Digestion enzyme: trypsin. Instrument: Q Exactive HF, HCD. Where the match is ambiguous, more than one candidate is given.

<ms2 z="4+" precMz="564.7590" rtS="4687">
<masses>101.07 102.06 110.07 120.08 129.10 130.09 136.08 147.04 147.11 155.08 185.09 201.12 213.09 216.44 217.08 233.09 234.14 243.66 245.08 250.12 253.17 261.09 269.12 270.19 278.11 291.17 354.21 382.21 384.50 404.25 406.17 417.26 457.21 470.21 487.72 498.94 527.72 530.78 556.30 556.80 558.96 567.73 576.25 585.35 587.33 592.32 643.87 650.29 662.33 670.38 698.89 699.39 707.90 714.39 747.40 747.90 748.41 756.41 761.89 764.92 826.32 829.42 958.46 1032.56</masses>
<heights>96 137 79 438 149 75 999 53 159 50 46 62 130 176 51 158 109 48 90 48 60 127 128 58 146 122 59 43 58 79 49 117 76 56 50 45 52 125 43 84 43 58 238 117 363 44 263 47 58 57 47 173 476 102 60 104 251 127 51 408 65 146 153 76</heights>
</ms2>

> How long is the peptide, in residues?
A total of 19 residues.

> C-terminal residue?
M (methionine).

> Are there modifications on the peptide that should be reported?
No modifications to list.

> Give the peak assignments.
y7 (826.32), y8^2+ +L (470.21), y9^2+ +D (527.72), y10^2+ +P (576.25), y10^3+ (384.50), b2 +LR (270.19), b3 +F (417.26), b5 +PA (585.35), b6 +E (714.39), b7 +D (829.42), b8 +E (958.46), y10-17^2+ (567.73), b2-17 (253.17), Imm-E (102.06), Imm-H (110.07), Imm-F (120.08)

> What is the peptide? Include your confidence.
LRFPAEDEFPDLSSHNNHM (confidence 0.99)

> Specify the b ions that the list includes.
b2, b3, b5, b6, b7 and b8.